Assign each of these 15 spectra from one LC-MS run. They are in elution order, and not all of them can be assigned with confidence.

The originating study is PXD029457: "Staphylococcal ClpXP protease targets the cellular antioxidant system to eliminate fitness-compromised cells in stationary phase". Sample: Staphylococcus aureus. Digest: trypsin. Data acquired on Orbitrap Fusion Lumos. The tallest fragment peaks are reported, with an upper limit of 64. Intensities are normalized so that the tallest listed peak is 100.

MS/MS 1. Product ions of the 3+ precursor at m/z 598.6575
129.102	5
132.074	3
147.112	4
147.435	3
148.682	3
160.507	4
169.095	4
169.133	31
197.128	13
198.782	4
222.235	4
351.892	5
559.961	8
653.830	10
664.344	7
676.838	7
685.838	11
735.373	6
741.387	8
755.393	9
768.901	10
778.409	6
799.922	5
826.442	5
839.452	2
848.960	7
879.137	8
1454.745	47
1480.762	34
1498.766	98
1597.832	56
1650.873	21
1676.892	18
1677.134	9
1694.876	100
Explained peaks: 147.112 (y1 +K), 839.452 (y7), 1498.766 (y14), 1597.832 (y15 +V), 1694.876 (y16 +P), 197.128 (b2 +VP), 129.102 (y1-H2O), 1480.762 (y14-H2O), 1676.892 (y16-H2O), 169.133 (a2)
Proposed peptide: VPVATGSLTELTVVLEK, carrying a calcium ion in place of two protons (+37.947 Da) at an undetermined site
P(correct): 25%

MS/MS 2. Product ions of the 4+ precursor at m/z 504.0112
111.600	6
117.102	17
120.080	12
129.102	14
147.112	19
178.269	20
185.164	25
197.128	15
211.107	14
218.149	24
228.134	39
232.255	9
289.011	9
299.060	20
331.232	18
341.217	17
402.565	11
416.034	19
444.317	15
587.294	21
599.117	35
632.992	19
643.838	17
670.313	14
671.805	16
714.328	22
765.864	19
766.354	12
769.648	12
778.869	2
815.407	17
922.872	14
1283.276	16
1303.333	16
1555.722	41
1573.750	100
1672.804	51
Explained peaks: 147.112 (y1 +K), 218.149 (y2 +A), 331.232 (y3 +L), 444.317 (y4 +I), 587.294 (y10^2+), 643.838 (y11^2+ +L), 1573.750 (y14 +GDD), 1672.804 (y15 +V), 228.134 (b2 +VQ), 341.217 (b3 +L), 129.102 (y1-H2O), 1555.722 (y14-H2O), 211.107 (b2-NH3), 120.080 (imm F)
Proposed peptide: VQLVGDDLFVTNTEILAK plus a calcium ion in place of two protons (+37.947 Da), site not determined
P(correct): 90%

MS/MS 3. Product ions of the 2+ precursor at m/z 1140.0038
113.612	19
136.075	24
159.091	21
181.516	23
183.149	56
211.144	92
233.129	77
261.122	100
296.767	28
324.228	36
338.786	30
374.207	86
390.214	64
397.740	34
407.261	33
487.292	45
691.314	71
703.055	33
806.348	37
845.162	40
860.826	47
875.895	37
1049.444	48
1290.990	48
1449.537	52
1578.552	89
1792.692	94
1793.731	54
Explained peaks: 390.214 (y3 +GWK), 691.314 (y5 +WD), 806.348 (y6 +D), 1049.444 (y8 +EN), 1449.537 (y12), 1578.552 (y13 +E), 1792.692 (y15 +TI), 261.122 (b2 +YP), 374.207 (b3 +I), 487.292 (b4 +I), 233.129 (a2), 183.149 (int PI-CO), 211.144 (int PI), 324.228 (int PII), 136.075 (imm Y), 159.091 (imm W)
Proposed peptide: YPIITIED(-h2o)GMDENDWDGWK
P(correct): 40%
Other contenders: YPIITIEDGMD(-h2o)ENDWDGWK (40%)

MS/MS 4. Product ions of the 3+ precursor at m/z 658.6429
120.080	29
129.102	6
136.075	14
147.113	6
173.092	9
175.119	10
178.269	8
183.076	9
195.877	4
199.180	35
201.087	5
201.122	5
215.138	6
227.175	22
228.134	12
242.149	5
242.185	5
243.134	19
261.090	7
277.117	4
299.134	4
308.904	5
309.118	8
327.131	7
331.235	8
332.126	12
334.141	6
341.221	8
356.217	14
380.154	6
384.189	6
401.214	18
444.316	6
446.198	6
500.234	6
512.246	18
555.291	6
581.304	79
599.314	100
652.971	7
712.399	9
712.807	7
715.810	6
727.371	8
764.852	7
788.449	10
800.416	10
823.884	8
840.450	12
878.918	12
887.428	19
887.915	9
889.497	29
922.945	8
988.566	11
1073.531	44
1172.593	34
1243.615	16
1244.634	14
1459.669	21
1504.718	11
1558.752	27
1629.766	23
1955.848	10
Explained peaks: 147.113 (y1 +K), 331.235 (y3 +LA), 1459.669 (y13), 1558.752 (y14 +V), 1629.766 (y15 +A), 887.428 (y17^2+ +GS), 922.945 (y18^2+ +A), 201.087 (b2 +EA), 129.102 (y1-H2O), 201.122 (y2-NH3), 878.918 (y17-NH3^2+), 183.076 (b2-H2O), 327.131 (b4-H2O), 173.092 (a2), 652.971 (precursor-NH3^3+), 120.080 (imm F)
Proposed peptide: EAGSAVDAVFESIQNSLAK with a calcium ion in place of two protons (+37.947 Da) (unlocalised)
P(correct): 40%

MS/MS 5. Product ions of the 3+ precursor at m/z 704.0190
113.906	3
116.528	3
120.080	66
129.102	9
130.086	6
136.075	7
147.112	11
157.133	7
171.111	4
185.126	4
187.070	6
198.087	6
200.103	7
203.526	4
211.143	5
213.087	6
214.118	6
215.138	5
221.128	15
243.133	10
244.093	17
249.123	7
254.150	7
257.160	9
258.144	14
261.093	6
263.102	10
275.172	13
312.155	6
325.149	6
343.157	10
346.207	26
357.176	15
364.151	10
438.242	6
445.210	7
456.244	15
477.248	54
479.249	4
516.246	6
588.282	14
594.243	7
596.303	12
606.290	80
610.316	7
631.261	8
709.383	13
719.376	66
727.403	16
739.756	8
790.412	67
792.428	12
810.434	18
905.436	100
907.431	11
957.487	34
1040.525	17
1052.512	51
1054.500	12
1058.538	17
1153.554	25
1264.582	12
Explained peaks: 147.112 (y1 +K), 275.172 (y2 +Q), 346.207 (y3 +A), 477.248 (y4 +M), 606.290 (y5 +E), 719.376 (y6 +I), 790.412 (y7 +A), 905.436 (y8 +D), 1052.512 (y9 +F), 1153.554 (y10 +T), 343.157 (b3 +VN(deam)Q), 456.244 (b4 +I), 727.403 (b7 +GTL), 957.487 (b9 +TE), 1058.538 (b10 +T), 129.102 (y1-H2O), 130.086 (y1-NH3), 257.160 (y2-H2O), 258.144 (y2-NH3), 588.282 (y5-H2O), 1264.582 (y11-H2O), 325.149 (b3-H2O), 596.303 (b6-H2O), 709.383 (b7-H2O), 810.434 (b8-H2O), 1040.525 (b10-H2O), 171.111 (int IG), 187.070 (int DA), 200.103 (int AQ), 215.138 (int TL), 221.128 (int TF-CO), 243.133 (int IE), 244.093 (int N(deam)Q), 249.123 (int TF), 263.102 (int FD), 357.176 (int N(deam)QI), 364.151 (int TFD), 445.210 (int AIEM), 120.080 (imm F)
Proposed peptide: VN(deam)QIGTLTETFDAIEMAQK
P(correct): 60%
Other contenders: VNQ(deam)IGTLTETFDAIEMAQK (35%)

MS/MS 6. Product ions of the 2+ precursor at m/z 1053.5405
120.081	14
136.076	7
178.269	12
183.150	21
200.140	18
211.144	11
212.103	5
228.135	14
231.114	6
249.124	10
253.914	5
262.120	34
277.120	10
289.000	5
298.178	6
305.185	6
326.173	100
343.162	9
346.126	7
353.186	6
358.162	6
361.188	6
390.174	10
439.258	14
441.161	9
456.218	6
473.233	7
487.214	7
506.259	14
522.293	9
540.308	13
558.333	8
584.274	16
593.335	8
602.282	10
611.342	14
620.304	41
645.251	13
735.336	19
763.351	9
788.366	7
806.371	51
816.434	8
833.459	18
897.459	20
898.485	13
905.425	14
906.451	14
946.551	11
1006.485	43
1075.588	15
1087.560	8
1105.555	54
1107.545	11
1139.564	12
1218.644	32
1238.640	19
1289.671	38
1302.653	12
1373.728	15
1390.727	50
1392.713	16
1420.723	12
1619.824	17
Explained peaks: 305.185 (y3 +TGK), 506.259 (y6 +GGS), 620.304 (y7 +N), 735.336 (y8 +D), 806.371 (y9 +A), 905.425 (y10 +V), 1006.485 (y11 +T), 1105.555 (y12 +V), 1218.644 (y13 +I), 1289.671 (y14 +A), 1390.727 (y15 +T), 277.120 (b2 +EF), 602.282 (b5 +PID), 788.366 (y9-H2O), 1087.560 (y12-H2O), 584.274 (b5-H2O), 249.124 (a2), 183.150 (int PI-CO), 211.144 (int PI), 326.173 (int PID), 439.258 (int PIDI), 540.308 (int PIDIT), 611.342 (int PIDITA), 120.081 (imm F)
Proposed peptide: EFPIDITAIVTVADNGGSTGK selected as M+1
P(correct): 99%

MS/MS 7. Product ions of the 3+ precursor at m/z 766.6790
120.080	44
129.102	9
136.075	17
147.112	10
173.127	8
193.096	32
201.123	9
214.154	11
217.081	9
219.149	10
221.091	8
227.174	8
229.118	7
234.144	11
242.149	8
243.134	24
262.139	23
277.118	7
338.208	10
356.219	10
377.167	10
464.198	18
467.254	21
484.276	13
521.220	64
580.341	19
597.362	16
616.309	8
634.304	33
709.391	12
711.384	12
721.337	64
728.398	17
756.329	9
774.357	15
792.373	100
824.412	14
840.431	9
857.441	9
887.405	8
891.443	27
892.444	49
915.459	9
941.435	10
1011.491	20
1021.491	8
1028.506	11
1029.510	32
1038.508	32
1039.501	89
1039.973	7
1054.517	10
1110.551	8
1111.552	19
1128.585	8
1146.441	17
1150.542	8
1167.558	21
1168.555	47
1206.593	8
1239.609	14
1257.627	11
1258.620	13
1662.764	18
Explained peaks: 147.112 (y1 +K), 234.144 (y2 +S), 709.391 (y6), 824.412 (y7 +D), 1039.501 (y9 +SQ), 1662.764 (y14), 221.091 (b2 +GY), 1146.441 (b10), 129.102 (y1-H2O), 1021.491 (y9-H2O), 887.405 (y15-NH3^2+), 193.096 (a2), 120.080 (imm F), 136.075 (imm Y)
Proposed peptide: GYSAEQMVEELSQDFTNISK and a sodium ion in place of a proton (+21.982 Da), position not fixed by the fragments
P(correct): 40%

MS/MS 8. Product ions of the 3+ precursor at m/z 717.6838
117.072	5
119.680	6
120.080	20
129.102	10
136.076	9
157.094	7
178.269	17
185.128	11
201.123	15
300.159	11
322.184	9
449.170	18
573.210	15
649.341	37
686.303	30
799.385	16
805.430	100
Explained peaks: 322.184 (y2 +FR), 649.341 (y6), 805.430 (y8 +GV), 573.210 (b5), 686.303 (b6 +L), 799.385 (b7 +I), 449.170 (int FGED), 120.080 (imm F)
Proposed peptide: N(deam)DQDVLIFGEDVGVNGGVFR
P(correct): 80%
Other contenders: NDQ(deam)DVLIFGEDVGVNGGVFR (5%)

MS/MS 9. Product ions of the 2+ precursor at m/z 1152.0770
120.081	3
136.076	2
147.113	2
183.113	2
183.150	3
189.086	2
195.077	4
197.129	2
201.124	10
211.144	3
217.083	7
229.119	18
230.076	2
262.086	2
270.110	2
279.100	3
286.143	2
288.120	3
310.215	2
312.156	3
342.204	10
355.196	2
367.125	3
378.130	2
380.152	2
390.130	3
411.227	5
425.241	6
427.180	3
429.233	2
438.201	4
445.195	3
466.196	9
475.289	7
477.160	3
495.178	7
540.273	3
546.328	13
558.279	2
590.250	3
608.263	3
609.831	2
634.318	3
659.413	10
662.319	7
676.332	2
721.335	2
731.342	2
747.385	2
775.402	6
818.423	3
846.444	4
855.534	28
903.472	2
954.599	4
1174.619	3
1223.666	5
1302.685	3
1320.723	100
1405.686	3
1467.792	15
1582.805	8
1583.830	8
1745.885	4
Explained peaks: 147.113 (y1 +K), 475.289 (y5), 546.328 (y6 +A), 659.413 (y7 +I), 855.534 (y9 +PV), 954.599 (y10 +V), 1223.666 (y13 +GD(-h2o)D), 1320.723 (y14 +P), 1467.792 (y15 +F), 1582.805 (y16 +D), 1745.885 (y17 +Y), 229.119 (b2 +DL), 342.204 (b3 +L), 429.233 (b4 +S), 558.279 (b5 +E), 721.335 (b6 +Y), 411.227 (b4-H2O), 540.273 (b5-H2O), 201.124 (a2), 189.086 (int SE-CO), 197.129 (int VP), 217.083 (int SE), 279.100 (int YD), 310.215 (int PVI), 312.156 (int DVP), 367.125 (int PGD(-h2o)D), 466.196 (int PGD(-h2o)DV), 495.178 (int SEYD), 120.081 (imm F), 136.076 (imm Y)
Proposed peptide: DLLSEYDFPGD(-h2o)DVPVIAGSALK
P(correct): 45%
Other contenders: DLLSEYDFPGDD(-h2o)VPVIAGSALK (45%)

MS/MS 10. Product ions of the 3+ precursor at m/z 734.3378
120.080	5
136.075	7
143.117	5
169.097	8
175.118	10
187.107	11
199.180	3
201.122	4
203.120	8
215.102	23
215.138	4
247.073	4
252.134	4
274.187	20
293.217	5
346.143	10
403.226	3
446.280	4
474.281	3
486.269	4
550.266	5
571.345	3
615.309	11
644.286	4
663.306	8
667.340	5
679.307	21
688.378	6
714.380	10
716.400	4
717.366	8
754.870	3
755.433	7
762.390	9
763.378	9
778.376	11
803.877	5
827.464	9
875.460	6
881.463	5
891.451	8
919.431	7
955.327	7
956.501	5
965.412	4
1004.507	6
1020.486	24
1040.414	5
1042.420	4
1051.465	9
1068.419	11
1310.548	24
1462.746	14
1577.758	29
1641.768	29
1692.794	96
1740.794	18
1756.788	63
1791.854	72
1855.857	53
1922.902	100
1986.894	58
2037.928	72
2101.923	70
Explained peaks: 175.118 (y1 +R), 274.187 (y2 +V), 403.226 (y3 +E), 550.266 (y4 +M(ox)), 679.307 (y5 +E), 778.376 (y6 +V), 891.451 (y7 +L), 1020.486 (y8 +E), 1641.768 (y13), 1756.788 (y14 +D), 1855.857 (y15 +V), 1986.894 (y16 +M), 2101.923 (y17 +D), 1051.465 (y17^2+), 215.102 (b2 +VD), 346.143 (b3 +M), 955.327 (b8), 1068.419 (b9 +L), 1310.548 (b11 +LE), 486.269 (y4-CH4SO), 615.309 (y5-CH4SO), 714.380 (y6-CH4SO), 827.464 (y7-CH4SO), 956.501 (y8-CH4SO), 1577.758 (y13-CH4SO), 1692.794 (y14-CH4SO), 1791.854 (y15-CH4SO), 919.431 (y15-H2O^2+), 1922.902 (y16-CH4SO), 2037.928 (y17-CH4SO), 187.107 (a2), 1040.414 (a9), 247.073 (int DM)
Proposed peptide: VDMVDDEELLELVEM(ox)EVR + a sodium ion in place of a proton (+21.982 Da) (site open)
P(correct): 90%

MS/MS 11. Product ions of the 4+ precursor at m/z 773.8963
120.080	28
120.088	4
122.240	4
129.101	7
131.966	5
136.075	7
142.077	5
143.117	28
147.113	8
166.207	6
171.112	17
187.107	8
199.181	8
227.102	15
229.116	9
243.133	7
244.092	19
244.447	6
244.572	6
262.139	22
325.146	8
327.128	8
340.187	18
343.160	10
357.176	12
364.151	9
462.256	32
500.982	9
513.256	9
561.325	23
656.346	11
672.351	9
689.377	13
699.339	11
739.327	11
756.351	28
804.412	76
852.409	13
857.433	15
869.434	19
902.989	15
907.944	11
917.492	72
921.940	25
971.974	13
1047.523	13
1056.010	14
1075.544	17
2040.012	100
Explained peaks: 147.113 (y1 +K), 262.139 (y2 +D), 462.256 (y4 +SI), 561.325 (y5 +V), 689.377 (y6 +Q), 804.412 (y7 +D), 917.492 (y8 +L), 971.974 (y17^2+), 2040.012 (y18 +P), 171.112 (b2 +AV), 756.351 (b7), 869.434 (b8 +I), 129.101 (y1-H2O), 672.351 (y6-NH3), 1047.523 (y19-NH3^2+), 739.327 (b7-NH3), 852.409 (b8-NH3), 143.117 (a2), 187.107 (int SV), 229.116 (int VE), 243.133 (int EI), 244.092 (int EN), 343.160 (int VEN), 357.176 (int NEI), 364.151 (int EFS), 120.080 (imm F)
Proposed peptide: AVENVNEIIAPEIIEGEFSVLDQVSIDK, carrying a sodium ion in place of a proton (+21.982 Da) at an undetermined site
P(correct): 40%

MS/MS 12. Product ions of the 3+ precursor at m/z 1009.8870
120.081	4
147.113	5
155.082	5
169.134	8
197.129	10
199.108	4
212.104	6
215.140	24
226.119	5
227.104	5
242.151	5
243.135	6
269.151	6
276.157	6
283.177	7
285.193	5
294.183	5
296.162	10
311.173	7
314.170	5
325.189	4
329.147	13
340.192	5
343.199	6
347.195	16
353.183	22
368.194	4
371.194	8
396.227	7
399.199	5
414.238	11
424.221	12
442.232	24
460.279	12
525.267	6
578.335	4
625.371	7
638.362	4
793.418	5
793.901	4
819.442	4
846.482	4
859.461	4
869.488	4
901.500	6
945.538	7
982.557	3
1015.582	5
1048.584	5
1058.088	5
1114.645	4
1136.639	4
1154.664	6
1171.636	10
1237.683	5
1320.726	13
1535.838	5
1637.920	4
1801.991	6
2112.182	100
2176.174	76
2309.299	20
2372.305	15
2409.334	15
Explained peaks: -
Proposed peptide: no peptide assigned

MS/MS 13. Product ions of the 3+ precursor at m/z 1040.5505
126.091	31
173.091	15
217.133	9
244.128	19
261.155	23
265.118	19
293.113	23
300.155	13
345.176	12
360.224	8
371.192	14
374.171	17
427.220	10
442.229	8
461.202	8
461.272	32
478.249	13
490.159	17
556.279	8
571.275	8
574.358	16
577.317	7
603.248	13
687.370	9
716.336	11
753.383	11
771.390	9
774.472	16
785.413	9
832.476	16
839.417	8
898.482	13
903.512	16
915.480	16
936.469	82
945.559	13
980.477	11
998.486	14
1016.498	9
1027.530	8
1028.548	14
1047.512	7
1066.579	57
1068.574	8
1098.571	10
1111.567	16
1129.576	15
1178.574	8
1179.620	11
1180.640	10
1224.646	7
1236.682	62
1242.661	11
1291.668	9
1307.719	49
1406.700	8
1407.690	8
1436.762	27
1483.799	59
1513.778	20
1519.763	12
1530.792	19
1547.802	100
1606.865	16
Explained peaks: -
Proposed peptide: unassigned

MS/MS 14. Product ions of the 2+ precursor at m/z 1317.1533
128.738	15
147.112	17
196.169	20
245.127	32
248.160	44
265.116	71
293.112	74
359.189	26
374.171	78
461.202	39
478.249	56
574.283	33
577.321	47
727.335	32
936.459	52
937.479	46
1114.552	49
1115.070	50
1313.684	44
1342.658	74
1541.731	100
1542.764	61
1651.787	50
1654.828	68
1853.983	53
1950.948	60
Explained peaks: 147.112 (y1 +K), 248.160 (y2 +T), 478.249 (y4 +TE), 577.321 (y5 +V), 936.459 (y8 +PFD), 1541.731 (y13), 1654.828 (y14 +I), 1114.552 (y19^2+), 293.112 (b2 +EY), 1342.658 (b11), 359.189 (y3-H2O), 265.116 (a2), 245.127 (int PF), 374.171 (int PFE), 461.202 (int PFES), 574.283 (int PFESL)
Proposed peptide: EYLPFESLILDLNQPFDVTETK and a sodium ion in place of a proton (+21.982 Da), position not fixed by the fragments
P(correct): 40%

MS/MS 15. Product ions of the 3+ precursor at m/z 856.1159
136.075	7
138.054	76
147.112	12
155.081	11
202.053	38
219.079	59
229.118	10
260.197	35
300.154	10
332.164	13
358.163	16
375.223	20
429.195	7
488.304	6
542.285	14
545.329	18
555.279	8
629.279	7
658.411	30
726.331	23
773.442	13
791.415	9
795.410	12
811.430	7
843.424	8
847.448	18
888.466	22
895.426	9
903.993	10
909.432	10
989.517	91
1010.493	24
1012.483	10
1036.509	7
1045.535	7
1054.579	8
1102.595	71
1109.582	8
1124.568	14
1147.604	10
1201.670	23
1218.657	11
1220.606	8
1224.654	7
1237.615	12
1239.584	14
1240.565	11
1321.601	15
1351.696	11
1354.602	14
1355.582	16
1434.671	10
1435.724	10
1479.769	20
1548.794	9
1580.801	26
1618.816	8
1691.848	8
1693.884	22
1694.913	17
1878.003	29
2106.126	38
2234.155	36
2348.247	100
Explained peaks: -
Proposed peptide: no confident match